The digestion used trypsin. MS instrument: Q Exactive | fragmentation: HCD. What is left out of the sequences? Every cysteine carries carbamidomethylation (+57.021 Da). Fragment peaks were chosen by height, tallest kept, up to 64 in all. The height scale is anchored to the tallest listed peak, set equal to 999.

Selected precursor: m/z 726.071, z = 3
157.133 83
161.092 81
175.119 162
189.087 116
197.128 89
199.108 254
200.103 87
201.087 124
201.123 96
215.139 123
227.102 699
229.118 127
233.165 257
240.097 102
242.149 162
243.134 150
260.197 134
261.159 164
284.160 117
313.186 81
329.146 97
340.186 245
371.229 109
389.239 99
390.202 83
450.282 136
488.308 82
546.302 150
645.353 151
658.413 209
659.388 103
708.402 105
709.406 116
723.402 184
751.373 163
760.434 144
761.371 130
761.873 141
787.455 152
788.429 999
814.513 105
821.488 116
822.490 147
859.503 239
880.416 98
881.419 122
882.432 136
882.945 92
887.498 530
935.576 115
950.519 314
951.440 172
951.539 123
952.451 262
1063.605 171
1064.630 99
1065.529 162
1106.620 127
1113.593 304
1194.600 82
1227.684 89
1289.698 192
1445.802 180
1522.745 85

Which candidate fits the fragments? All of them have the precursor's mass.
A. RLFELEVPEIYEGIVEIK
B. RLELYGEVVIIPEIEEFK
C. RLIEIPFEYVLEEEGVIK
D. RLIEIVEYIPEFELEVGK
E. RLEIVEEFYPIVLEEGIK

RLFELEVPEIYEGIVEIK (A). Matching b and y ions: 14 for A, 0 for B, 1 for C, 0 for D and 2 for E.

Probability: 99%
Marked peaks:
260.20  y2
340.19  int. PEI
371.23  y3-18
389.24  y3
390.20  int. LFE
488.31  y4
546.30  b4
645.35  y11^2
658.41  y6
659.39  b5
760.43  a6
787.46  y7
788.43  b6
859.50  a7
887.50  b7
950.52  y8
1063.61  y9
1113.59  b9
1289.70  y11